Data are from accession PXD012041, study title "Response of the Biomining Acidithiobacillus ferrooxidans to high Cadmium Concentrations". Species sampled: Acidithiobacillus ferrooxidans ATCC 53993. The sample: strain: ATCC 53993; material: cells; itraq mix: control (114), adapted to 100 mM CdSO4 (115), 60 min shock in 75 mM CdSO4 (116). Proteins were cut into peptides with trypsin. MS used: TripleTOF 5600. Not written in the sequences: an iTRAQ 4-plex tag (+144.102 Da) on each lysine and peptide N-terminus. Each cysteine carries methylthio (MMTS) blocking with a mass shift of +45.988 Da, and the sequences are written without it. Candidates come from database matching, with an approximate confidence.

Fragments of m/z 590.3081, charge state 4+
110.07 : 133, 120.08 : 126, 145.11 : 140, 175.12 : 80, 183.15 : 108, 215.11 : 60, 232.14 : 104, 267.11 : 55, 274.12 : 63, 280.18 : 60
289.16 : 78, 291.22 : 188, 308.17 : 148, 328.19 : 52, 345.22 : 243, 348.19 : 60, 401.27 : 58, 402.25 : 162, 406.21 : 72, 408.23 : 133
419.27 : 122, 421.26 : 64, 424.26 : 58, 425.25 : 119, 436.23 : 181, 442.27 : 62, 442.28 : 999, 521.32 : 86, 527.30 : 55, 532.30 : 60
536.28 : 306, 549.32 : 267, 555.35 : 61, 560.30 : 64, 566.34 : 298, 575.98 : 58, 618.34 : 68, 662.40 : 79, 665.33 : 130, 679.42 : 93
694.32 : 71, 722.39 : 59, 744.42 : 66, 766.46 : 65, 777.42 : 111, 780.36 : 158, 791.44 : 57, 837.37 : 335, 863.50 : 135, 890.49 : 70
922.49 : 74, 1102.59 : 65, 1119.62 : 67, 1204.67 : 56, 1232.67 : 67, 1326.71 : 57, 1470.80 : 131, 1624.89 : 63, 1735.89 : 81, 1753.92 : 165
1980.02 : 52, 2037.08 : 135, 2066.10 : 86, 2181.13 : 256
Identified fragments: 120.08 imm F | 145.11 intact tag | 280.18 a1 | 291.22 y1 | 308.17 b1 | 348.19 internal SIF | 402.25 y2-NH3 | 419.27 y2 | 421.26 b2 | 536.28 b3 | 549.32 y3-NH3 | 566.34 y3 | 662.40 y4-NH3 | 665.33 b4 | 679.42 y4 | 766.46 y5 | 780.36 b5 | 837.37 b6 | 863.50 y6
Best hit: YIDEDGISGVTSNPSIFQK (almost certain, 99%)
Chemical formula: C99[13C]6H164N24[15N]2O35
Calculated mass: 2357.1994 Da
Precursor mass error: +1.6 ppm
Intensity explained: 37%
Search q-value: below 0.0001
Residues whose order the peaks leave open: I7-N13